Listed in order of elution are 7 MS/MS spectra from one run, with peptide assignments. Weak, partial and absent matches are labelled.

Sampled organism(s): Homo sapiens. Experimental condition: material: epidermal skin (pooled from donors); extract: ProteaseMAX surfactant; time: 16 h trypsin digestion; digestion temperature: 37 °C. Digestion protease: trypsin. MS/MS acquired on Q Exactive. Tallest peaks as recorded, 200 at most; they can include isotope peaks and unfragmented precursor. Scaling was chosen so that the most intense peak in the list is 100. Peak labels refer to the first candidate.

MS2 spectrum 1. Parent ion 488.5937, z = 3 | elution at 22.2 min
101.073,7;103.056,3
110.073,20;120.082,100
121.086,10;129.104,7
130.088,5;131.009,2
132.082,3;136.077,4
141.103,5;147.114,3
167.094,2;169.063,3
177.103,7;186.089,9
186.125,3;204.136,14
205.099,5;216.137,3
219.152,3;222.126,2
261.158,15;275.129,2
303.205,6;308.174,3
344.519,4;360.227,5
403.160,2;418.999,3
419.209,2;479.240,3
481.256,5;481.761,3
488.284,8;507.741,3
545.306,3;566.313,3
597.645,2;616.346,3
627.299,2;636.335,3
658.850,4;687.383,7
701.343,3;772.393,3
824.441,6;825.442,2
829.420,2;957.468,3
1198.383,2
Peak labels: -
Top hit: unassigned

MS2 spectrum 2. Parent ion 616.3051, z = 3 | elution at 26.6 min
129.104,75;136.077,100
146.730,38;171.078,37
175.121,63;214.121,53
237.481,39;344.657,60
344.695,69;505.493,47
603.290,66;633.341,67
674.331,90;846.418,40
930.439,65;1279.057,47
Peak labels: y1 (175.121), y6 (603.290), y7 (674.331), b8 (846.418)
Top hit: KFGQGVDNAAGQAGNEAGR (confidence 90%)
Modified residues: none | Precursor error: +11.7 ppm | Bond coverage: 4 of 18

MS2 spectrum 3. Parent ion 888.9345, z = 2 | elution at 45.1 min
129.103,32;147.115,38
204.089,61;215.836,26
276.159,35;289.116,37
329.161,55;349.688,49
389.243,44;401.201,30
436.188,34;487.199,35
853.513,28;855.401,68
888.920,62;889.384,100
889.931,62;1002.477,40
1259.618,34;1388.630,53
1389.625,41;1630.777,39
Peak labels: y1 (147.115), y2 (276.159), y3 (389.243), b2 (329.161), b7 (855.401), b8 (1002.477), b11 (1388.630), y1-H2O (129.103), b11 M+1 (1389.625)
Top hit: (+57.02)-RDPTAEQFQEELEK (confidence 30%); alternatively none of these (confidence 70%)

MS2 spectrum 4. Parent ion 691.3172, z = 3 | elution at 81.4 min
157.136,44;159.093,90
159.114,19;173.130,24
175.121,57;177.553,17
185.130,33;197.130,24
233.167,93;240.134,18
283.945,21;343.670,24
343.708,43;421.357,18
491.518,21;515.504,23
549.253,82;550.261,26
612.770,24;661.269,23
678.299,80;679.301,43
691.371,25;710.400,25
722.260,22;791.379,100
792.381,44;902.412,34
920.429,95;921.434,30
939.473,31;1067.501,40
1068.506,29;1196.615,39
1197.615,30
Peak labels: y1 (175.121), y4 (549.253), y5 (678.299), y6 (791.379), y7 (920.429), y8 (1067.501), y5-NH3 (661.269), y7-H2O (902.412), a2 (233.167), immonium W (159.093), y4 M+1 (550.261), y5 M+1 (679.301), y6 M+1 (792.381), y7 M+1 (921.434), y8 M+1 (1068.506)
Top hit: FISGNEGNWFEIEMNER (confidence 90%)
Modified residues: none | Precursor error: +9.3 ppm | Bond coverage: 6 of 16

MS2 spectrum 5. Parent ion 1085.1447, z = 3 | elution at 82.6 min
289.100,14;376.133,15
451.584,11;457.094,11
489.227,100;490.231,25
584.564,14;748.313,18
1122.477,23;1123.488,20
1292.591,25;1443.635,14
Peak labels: y4 (489.227), y7 (748.313), y10 (1122.477), y12 (1292.591), y4 M+1 (490.231), y10 M+1 (1123.488)
Top hit: GADTC(+57.02)QGDSGGPLVC(+57.02)DGALQGITSWGSDPC(+57.02)GR selected as M+2 (confidence 60%); alternatively none of these (confidence 40%)

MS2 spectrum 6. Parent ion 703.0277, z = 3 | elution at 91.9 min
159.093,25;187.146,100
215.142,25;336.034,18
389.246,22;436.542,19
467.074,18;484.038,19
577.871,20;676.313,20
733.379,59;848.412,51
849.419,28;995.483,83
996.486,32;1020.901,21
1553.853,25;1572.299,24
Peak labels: y3 (389.246), y6 (733.379), y7 (848.412), y8 (995.483), b2 (215.142), a2 (187.146), y7 M+1 (849.419), y8 M+1 (996.486)
Top hit: TLEESSPIAAIFDTENLEK (confidence 90%)
Modified residues: none | Precursor error: +11.6 ppm | Bond coverage: 5 of 18

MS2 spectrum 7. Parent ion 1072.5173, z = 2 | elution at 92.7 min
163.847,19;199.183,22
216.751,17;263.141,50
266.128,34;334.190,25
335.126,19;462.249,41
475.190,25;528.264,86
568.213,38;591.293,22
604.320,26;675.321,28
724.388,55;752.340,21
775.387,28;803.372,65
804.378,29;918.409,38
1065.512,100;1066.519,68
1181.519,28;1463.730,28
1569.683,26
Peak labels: y2 (263.141), y5 (528.264), y7 (724.388), y10 (1065.512), y14 (1463.730), b5 (568.213), int(HGA) (266.128), int(PVH) (334.190), int(PVHGA) (462.249), int(PDEPVH) (675.321), y10 M+1 (1066.519)
Top hit: MGYTDILAVDPDEPVHGAPF (confidence 90%)
Modified residues: none | Precursor error: +12.5 ppm | Bond coverage: 6 of 19